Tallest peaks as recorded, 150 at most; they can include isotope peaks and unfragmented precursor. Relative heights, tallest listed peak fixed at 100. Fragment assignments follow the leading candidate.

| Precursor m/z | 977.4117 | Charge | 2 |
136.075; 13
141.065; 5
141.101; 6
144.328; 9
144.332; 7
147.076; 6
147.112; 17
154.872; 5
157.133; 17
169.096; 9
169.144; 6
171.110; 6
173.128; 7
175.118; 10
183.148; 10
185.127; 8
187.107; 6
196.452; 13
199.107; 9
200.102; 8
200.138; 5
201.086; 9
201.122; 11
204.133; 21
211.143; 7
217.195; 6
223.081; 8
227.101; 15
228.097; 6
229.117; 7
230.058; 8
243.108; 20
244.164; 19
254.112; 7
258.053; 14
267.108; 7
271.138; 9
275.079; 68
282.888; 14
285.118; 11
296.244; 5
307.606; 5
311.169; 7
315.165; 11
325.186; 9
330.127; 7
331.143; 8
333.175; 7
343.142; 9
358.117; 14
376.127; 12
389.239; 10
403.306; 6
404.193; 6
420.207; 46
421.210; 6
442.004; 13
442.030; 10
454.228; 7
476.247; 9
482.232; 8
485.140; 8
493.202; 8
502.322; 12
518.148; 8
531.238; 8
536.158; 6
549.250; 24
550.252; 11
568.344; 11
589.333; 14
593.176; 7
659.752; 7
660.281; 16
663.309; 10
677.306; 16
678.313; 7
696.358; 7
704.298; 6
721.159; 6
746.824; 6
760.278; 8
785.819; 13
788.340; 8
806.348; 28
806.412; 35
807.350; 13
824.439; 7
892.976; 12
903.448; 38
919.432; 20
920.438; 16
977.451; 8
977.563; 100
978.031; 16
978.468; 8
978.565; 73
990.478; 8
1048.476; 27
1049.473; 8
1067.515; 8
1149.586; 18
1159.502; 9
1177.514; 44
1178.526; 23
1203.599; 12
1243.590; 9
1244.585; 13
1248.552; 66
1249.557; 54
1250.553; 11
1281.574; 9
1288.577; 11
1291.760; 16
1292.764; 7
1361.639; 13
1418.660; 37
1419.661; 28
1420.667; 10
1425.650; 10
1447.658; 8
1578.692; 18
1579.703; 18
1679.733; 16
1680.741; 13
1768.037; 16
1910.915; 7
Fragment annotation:
147.112 y1
204.133 y2
333.175 y3
420.207 y4
549.250 y5
677.306 y6
806.348 y7
919.432 y8
1048.476 y9
1177.514 y10
1248.552 y11
1361.639 y12
1418.660 y13
1578.692 y14
1679.733 y15
275.079 b2
376.127 b3
536.158 b4
593.176 b5
187.107 y2-17
315.165 y3-18
531.238 y5-18
660.281 y6-17
788.340 y7-18
1159.502 y10-18
258.053 b2-17
358.117 b3-18
518.148 b4-18
760.278 b7-17
157.133 LA-28 internal
171.110 GL internal
185.127 LA internal
201.086 AE internal
330.127 AEE internal
331.143 C[+57.0215]GL internal
421.210 y4 iso1
550.252 y5 iso1
678.313 y6 iso1
807.350 y7 iso1
920.438 y8 iso1
1049.473 y9 iso1
1178.526 y10 iso1
1249.557 y11 iso1
1250.553 y11 iso2
1419.661 y13 iso1
1420.667 y13 iso2
1579.703 y14 iso1
1680.741 y15 iso1
Peptide call: NC[+57.0215]TC[+57.0215]GLAEELEQESEGK (0.99)
Theoretical neutral mass: 1952.8092 Da; Backbone bonds with an ion: 15 of 16; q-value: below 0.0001; Source protein: Anamorsin (CIAPIN1, A0A671WKT7); Protein positions: 249-265; Species: Sparus aurata; Measured neutral mass: 1952.809 Da

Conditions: The material is from Sparus aurata. Experimental condition: material: skin mucus; treatment: hypoxia. The proteins underwent trypsin digestion. Run on Q Exactive.